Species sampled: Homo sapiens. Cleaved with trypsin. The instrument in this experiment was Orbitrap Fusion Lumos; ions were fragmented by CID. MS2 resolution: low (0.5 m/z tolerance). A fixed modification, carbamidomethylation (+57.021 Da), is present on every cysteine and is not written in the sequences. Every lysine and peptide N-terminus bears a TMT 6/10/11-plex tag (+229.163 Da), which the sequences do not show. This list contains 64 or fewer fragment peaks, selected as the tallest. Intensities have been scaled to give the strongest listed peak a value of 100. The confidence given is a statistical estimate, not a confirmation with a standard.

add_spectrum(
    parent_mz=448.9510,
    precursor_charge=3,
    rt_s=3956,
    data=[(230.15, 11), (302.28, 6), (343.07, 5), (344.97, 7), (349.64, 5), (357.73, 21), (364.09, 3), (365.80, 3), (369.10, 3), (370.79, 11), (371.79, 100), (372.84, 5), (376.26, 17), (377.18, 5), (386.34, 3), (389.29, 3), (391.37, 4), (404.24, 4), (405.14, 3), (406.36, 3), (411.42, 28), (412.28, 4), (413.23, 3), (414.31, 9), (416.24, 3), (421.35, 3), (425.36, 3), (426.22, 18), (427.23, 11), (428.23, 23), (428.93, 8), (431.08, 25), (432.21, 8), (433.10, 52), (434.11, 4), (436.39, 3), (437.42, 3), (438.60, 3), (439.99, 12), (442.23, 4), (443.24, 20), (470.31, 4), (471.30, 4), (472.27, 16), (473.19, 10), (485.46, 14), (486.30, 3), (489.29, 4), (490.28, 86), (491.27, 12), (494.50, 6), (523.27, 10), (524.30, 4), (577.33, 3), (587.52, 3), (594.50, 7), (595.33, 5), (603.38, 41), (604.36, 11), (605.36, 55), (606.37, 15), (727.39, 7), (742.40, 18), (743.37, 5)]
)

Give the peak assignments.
[(376.26, "y(1) +K"), (490.28, "y(2) +N"), (603.38, "y(3) +L"), (370.79, "y(4) 2+ +H"), (442.23, "b(2) +LV"), (605.36, "b(3) +Y"), (742.40, "b(4) +H"), (371.79, "b(4) 2+"), (428.23, "b(5) 2+ +L"), (485.46, "b(6) 2+ +N"), (472.27, "y(2)-H2O"), (414.31, "a(2)"), (577.33, "a(3)"), (377.18, "y(1) isotope"), (491.27, "y(2) isotope"), (604.36, "y(3) isotope"), (606.37, "b(3) isotope"), (743.37, "b(4) isotope")]

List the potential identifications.
LVYHLNK - very high

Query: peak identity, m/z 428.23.
m/z 428.23 = b(5) 2+; the first 5 residues (LVYHL), charge 2+.

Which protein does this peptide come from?
Putative nucleotidyltransferase MAB21L1 (MAB21L1, Q13394), residues 8 to 14.